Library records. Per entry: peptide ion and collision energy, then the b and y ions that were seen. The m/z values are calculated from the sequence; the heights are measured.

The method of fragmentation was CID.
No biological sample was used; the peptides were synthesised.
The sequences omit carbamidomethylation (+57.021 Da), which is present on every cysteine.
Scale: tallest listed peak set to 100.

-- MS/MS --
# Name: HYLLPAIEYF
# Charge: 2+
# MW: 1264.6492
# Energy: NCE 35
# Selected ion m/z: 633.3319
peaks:
peak_mz 301.130, i 1, label b2 | peak_mz 329.150, i 16, label y2 | peak_mz 348.197, i 1, label b6 2+ | peak_mz 404.739, i 6, label b7 2+ | peak_mz 414.214, i 1, label b3 | peak_mz 458.192, i 16, label y3 |
peak_mz 469.261, i 32, label b8 2+ | peak_mz 527.298, i 21, label b4 | peak_mz 550.792, i 100, label b9 2+ | peak_mz 571.276, i 3, label y4 | peak_mz 642.313, i 1, label y5 | peak_mz 695.388, i 4, label b6 |
peak_mz 739.366, i 15, label y6 | peak_mz 808.472, i 23, label b7 | peak_mz 852.450, i 2, label y7 | peak_mz 937.514, i 36, label b8 | peak_mz 965.534, i 1, label y8 | peak_mz 1100.578, i 8, label b9 |
peak_mz 1128.598, i 1, label y9

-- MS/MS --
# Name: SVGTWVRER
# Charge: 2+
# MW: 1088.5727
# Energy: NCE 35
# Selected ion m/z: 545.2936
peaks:
peak_mz 175.119, i 56, label y1 | peak_mz 187.108, i 25, label b2 | peak_mz 244.129, i 8, label b3 | peak_mz 280.169, i 3, label y4 2+ | peak_mz 304.162, i 18, label y2 | peak_mz 345.177, i 10, label b4 |
peak_mz 373.209, i 15, label y5 2+ | peak_mz 423.733, i 20, label y6 2+ | peak_mz 452.243, i 92, label y7 2+ | peak_mz 458.238, i 2, label b8 2+ | peak_mz 460.263, i 17, label y3 | peak_mz 501.778, i 19, label y8 2+ |
peak_mz 531.256, i 7, label b5 | peak_mz 559.331, i 13, label y4 | peak_mz 630.325, i 5, label b6 | peak_mz 745.410, i 17, label y5 | peak_mz 786.426, i 22, label b7 | peak_mz 846.458, i 3, label y6 |
peak_mz 903.480, i 19, label y7 | peak_mz 915.468, i 100, label b8

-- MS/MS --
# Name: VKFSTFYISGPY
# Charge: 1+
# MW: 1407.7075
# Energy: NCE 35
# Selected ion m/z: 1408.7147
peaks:
peak_mz 423.187, i 1, label y4 | peak_mz 462.271, i 1, label b4 | peak_mz 536.271, i 1, label y5 | peak_mz 563.319, i 2, label b5 | peak_mz 699.335, i 5, label y6 | peak_mz 710.387, i 11, label b6 |
peak_mz 846.403, i 5, label y7 | peak_mz 873.451, i 26, label b7 | peak_mz 947.451, i 2, label y8 | peak_mz 986.535, i 100, label b8 | peak_mz 1034.483, i 2, label y9 | peak_mz 1073.567, i 56, label b9 |
peak_mz 1130.588, i 81, label b10 | peak_mz 1181.551, i 3, label y10 | peak_mz 1227.641, i 10, label b11 | peak_mz 1309.646, i 2, label y11

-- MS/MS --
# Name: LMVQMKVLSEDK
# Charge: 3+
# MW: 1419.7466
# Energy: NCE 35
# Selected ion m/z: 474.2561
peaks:
peak_mz 147.113, i 2, label y1 | peak_mz 245.132, i 8, label b2 | peak_mz 262.140, i 2, label y2 | peak_mz 296.153, i 1, label y5 2+ | peak_mz 344.200, i 1, label b3 | peak_mz 366.201, i 2, label b6 2+ |
peak_mz 391.182, i 1, label y3 | peak_mz 409.735, i 1, label y7 2+ | peak_mz 415.735, i 2, label b7 2+ | peak_mz 472.259, i 1, label b4 | peak_mz 472.277, i 1, label b8 2+ | peak_mz 478.214, i 1, label y4 |
peak_mz 539.284, i 6, label y9 2+ | peak_mz 580.314, i 4, label b10 2+ | peak_mz 588.818, i 100, label y10 2+ | peak_mz 591.298, i 5, label y5 | peak_mz 603.299, i 3, label b5 | peak_mz 637.828, i 8, label b11 2+ |
peak_mz 654.339, i 25, label y11 2+ | peak_mz 690.367, i 4, label y6 | peak_mz 731.394, i 1, label b6 | peak_mz 818.462, i 1, label y7 | peak_mz 830.463, i 1, label b7 | peak_mz 943.547, i 1, label b8 |
peak_mz 949.502, i 1, label y8 | peak_mz 1030.579, i 1, label b9

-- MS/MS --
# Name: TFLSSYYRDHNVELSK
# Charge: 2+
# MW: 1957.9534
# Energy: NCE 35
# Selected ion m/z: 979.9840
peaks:
peak_mz 347.229, i 8, label y3 | peak_mz 362.207, i 2, label b3 | peak_mz 449.239, i 2, label b4 | peak_mz 471.238, i 2, label y8 2+ | peak_mz 476.271, i 13, label y4 | peak_mz 536.271, i 1, label b5 |
peak_mz 549.289, i 1, label y9 2+ | peak_mz 567.267, i 1, label b9 2+ | peak_mz 575.340, i 7, label y5 | peak_mz 630.820, i 1, label y10 2+ | peak_mz 635.796, i 3, label b10 2+ | peak_mz 689.383, i 11, label y6 |
peak_mz 692.818, i 33, label b11 2+ | peak_mz 699.335, i 5, label b6 | peak_mz 712.352, i 3, label y11 2+ | peak_mz 742.352, i 28, label b12 2+ | peak_mz 755.868, i 2, label y12 2+ | peak_mz 799.384, i 12, label y13 2+ |
peak_mz 806.873, i 100, label b13 2+ | peak_mz 826.442, i 49, label y7 | peak_mz 855.926, i 10, label y14 2+ | peak_mz 906.931, i 20, label b15 2+ | peak_mz 929.460, i 3, label y15 2+ | peak_mz 941.469, i 8, label y8 |
peak_mz 1018.499, i 10, label b8 | peak_mz 1097.570, i 7, label y9 | peak_mz 1133.526, i 60, label b9 | peak_mz 1260.633, i 9, label y10 | peak_mz 1270.585, i 21, label b10 | peak_mz 1384.628, i 11, label b11 |
peak_mz 1423.696, i 4, label y11 | peak_mz 1483.696, i 24, label b12 | peak_mz 1510.729, i 4, label y12 | peak_mz 1597.760, i 3, label y13 | peak_mz 1612.739, i 23, label b13 | peak_mz 1710.845, i 1, label y14 |
peak_mz 1725.823, i 7, label b14 | peak_mz 1812.855, i 1, label b15

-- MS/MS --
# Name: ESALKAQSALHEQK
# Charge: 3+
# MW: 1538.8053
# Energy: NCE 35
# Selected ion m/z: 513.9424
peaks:
peak_mz 147.113, i 3, label y1 | peak_mz 202.611, i 1, label y3 2+ | peak_mz 217.082, i 8, label b2 | peak_mz 265.153, i 1, label b5 2+ | peak_mz 271.140, i 36, label y4 2+ | peak_mz 275.171, i 65, label y2 |
peak_mz 288.119, i 4, label b3 | peak_mz 300.671, i 4, label b6 2+ | peak_mz 327.682, i 20, label y5 2+ | peak_mz 363.201, i 11, label y6 2+ | peak_mz 401.203, i 5, label b4 | peak_mz 404.214, i 21, label y3 |
peak_mz 406.717, i 22, label y7 2+ | peak_mz 408.217, i 3, label b8 2+ | peak_mz 443.735, i 5, label b9 2+ | peak_mz 500.277, i 11, label b10 2+ | peak_mz 506.265, i 69, label y9 2+ | peak_mz 529.298, i 2, label b5 |
peak_mz 541.273, i 100, label y4 | peak_mz 568.807, i 16, label b11 2+ | peak_mz 570.312, i 74, label y10 2+ | peak_mz 600.335, i 7, label b6 | peak_mz 626.854, i 48, label y11 2+ | peak_mz 633.328, i 95, label b12 2+ |
peak_mz 654.357, i 75, label y5 | peak_mz 662.373, i 92, label y12 2+ | peak_mz 697.357, i 91, label b13 2+ | peak_mz 705.889, i 34, label y13 2+ | peak_mz 725.394, i 18, label y6 | peak_mz 728.394, i 6, label b7 |
peak_mz 812.426, i 31, label y7 | peak_mz 815.426, i 2, label b8 | peak_mz 886.463, i 5, label b9 | peak_mz 940.485, i 1, label y8 | peak_mz 999.547, i 1, label b10 | peak_mz 1011.522, i 1, label y9 |
peak_mz 1136.606, i 1, label b11 | peak_mz 1139.617, i 1, label y10 | peak_mz 1252.701, i 1, label y11

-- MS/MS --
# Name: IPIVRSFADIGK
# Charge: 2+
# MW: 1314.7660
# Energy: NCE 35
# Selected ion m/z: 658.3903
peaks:
peak_mz 204.134, i 8, label y2 | peak_mz 211.144, i 2, label b2 | peak_mz 317.218, i 38, label y3 | peak_mz 324.228, i 1, label b3 | peak_mz 369.195, i 1, label y7 2+ | peak_mz 407.253, i 1, label b7 2+ |
peak_mz 423.297, i 1, label b4 | peak_mz 432.245, i 5, label y4 | peak_mz 447.246, i 2, label y8 2+ | peak_mz 496.780, i 2, label y9 2+ | peak_mz 500.285, i 7, label b9 2+ | peak_mz 503.282, i 4, label y5 |
peak_mz 553.322, i 7, label y10 2+ | peak_mz 579.398, i 5, label b5 | peak_mz 585.338, i 2, label b11 2+ | peak_mz 601.848, i 79, label y11 2+ | peak_mz 666.430, i 1, label b6 | peak_mz 737.383, i 5, label y7 |
peak_mz 813.498, i 5, label b7 | peak_mz 884.535, i 8, label b8 | peak_mz 893.484, i 4, label y8 | peak_mz 992.552, i 5, label y9 | peak_mz 999.562, i 100, label b9 | peak_mz 1105.636, i 7, label y10 |
peak_mz 1112.646, i 27, label b10 | peak_mz 1169.668, i 13, label b11 | peak_mz 1202.689, i 3, label y11

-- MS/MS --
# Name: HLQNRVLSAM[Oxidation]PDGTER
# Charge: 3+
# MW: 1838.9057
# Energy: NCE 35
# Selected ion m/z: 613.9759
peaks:
peak_mz 175.119, i 3, label y1 | peak_mz 190.108, i 1, label b3 2+ | peak_mz 203.108, i 1, label y3 2+ | peak_mz 247.130, i 3, label b4 2+ | peak_mz 251.150, i 17, label b2 | peak_mz 289.132, i 2, label y5 2+ |
peak_mz 304.162, i 2, label y2 | peak_mz 325.180, i 4, label b5 2+ | peak_mz 337.659, i 12, label y6 2+ | peak_mz 374.714, i 8, label b6 2+ | peak_mz 379.209, i 7, label b3 | peak_mz 405.209, i 4, label y3 |
peak_mz 411.177, i 6, label y7 2+ | peak_mz 431.256, i 16, label b7 2+ | peak_mz 462.231, i 30, label y4 | peak_mz 474.772, i 11, label b8 2+ | peak_mz 490.211, i 5, label y9 2+ | peak_mz 493.252, i 11, label b4 |
peak_mz 510.291, i 25, label b9 2+ | peak_mz 546.753, i 9, label y10 2+ | peak_mz 577.258, i 30, label y5 | peak_mz 583.809, i 84, label b10 2+ | peak_mz 596.287, i 100, label y11 2+ | peak_mz 632.335, i 3, label b11 2+ |
peak_mz 649.353, i 4, label b5 | peak_mz 674.310, i 54, label y6 | peak_mz 674.338, i 54, label y12 2+ | peak_mz 689.848, i 27, label b12 2+ | peak_mz 718.359, i 4, label b13 2+ | peak_mz 731.359, i 23, label y13 2+ |
peak_mz 748.421, i 8, label b6 | peak_mz 768.883, i 6, label b14 2+ | peak_mz 795.389, i 76, label y14 2+ | peak_mz 821.346, i 8, label y7 | peak_mz 833.404, i 10, label b15 2+ | peak_mz 851.931, i 52, label y15 2+ |
peak_mz 861.505, i 6, label b7 | peak_mz 892.383, i 4, label y8 | peak_mz 948.537, i 2, label b8 | peak_mz 979.415, i 8, label y9 | peak_mz 1019.574, i 5, label b9 | peak_mz 1092.499, i 1, label y10 |
peak_mz 1166.610, i 2, label b10 | peak_mz 1378.690, i 1, label b12 | peak_mz 1536.759, i 1, label b14

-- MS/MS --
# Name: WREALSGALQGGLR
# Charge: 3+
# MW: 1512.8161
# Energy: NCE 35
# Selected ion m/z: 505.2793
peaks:
peak_mz 172.097, i 1, label b2 2+ | peak_mz 173.116, i 2, label y3 2+ | peak_mz 175.119, i 7, label y1 | peak_mz 265.656, i 11, label y5 2+ | peak_mz 272.137, i 3, label b4 2+ | peak_mz 288.203, i 18, label y2 |
peak_mz 322.198, i 16, label y6 2+ | peak_mz 328.679, i 3, label b5 2+ | peak_mz 343.188, i 4, label b2 | peak_mz 345.224, i 16, label y3 | peak_mz 357.716, i 11, label y7 2+ | peak_mz 372.195, i 4, label b6 2+ |
peak_mz 386.227, i 9, label y8 2+ | peak_mz 400.706, i 6, label b7 2+ | peak_mz 402.246, i 67, label y4 | peak_mz 429.743, i 11, label y9 2+ | peak_mz 436.225, i 35, label b8 2+ | peak_mz 486.285, i 15, label y10 2+ |
peak_mz 492.767, i 100, label b9 2+ | peak_mz 530.305, i 67, label y5 | peak_mz 543.267, i 11, label b4 | peak_mz 556.796, i 86, label b10 2+ | peak_mz 585.307, i 22, label b11 2+ | peak_mz 586.325, i 7, label y12 2+ |
peak_mz 613.817, i 4, label b12 2+ | peak_mz 643.389, i 23, label y6 | peak_mz 656.352, i 15, label b5 | peak_mz 664.376, i 7, label y13 2+ | peak_mz 670.359, i 10, label b13 2+ | peak_mz 714.426, i 4, label y7 |
peak_mz 743.383, i 6, label b6 | peak_mz 771.447, i 4, label y8 | peak_mz 800.405, i 3, label b7 | peak_mz 858.479, i 1, label y9 | peak_mz 871.442, i 18, label b8 | peak_mz 971.563, i 1, label y10 |
peak_mz 984.526, i 6, label b9 | peak_mz 1042.600, i 1, label y11